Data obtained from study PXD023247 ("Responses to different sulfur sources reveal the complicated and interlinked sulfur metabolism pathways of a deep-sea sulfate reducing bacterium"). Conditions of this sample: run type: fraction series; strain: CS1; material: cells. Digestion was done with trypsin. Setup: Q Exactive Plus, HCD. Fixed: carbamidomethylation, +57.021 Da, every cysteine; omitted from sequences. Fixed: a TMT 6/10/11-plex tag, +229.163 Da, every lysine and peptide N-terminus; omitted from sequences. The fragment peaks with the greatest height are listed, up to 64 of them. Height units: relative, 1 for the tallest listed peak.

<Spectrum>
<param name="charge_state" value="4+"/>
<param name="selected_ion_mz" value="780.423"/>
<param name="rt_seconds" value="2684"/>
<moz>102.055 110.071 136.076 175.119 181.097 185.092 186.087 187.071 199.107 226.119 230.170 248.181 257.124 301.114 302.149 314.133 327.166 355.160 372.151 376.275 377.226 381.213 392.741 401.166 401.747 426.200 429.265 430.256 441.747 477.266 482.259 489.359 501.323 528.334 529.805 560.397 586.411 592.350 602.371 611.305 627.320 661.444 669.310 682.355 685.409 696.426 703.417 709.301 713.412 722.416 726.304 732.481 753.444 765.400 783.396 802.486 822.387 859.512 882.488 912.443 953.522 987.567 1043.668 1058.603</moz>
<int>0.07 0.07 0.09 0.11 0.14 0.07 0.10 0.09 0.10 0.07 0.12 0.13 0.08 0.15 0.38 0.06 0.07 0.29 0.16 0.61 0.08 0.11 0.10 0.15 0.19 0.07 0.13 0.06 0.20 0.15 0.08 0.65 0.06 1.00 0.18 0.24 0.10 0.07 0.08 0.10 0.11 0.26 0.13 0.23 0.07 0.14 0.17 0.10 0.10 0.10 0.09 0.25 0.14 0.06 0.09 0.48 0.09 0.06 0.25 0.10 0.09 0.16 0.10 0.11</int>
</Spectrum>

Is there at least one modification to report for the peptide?
Yes. Present: oxidation on M15.

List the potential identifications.
1. TGLTTVGQAGQDIGM[Oxidation]PSESPTIATALK: firm, 99%

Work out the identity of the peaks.
y1 +K = 376.28, y2 +L = 489.36, y3 +A = 560.40, y4 +T = 661.44, y5 +A = 732.48, y8 +PTI = 1043.67, y12^2 = 722.42, b3 +TGL = 501.32, b4 +T = 602.37, b5 +T = 703.42, b6 +V = 802.49, b7 +G = 859.51, b8 +Q = 987.57, b9 +A = 1058.60, y12-H2O^2 = 713.41, b5-H2O = 685.41, int(GQA) = 257.12, int(GQD) = 301.11, int(PSE) = 314.13, int(AGQD) = 372.15, int(PSES) = 401.17, imm E = 102.06, tag ion = 230.17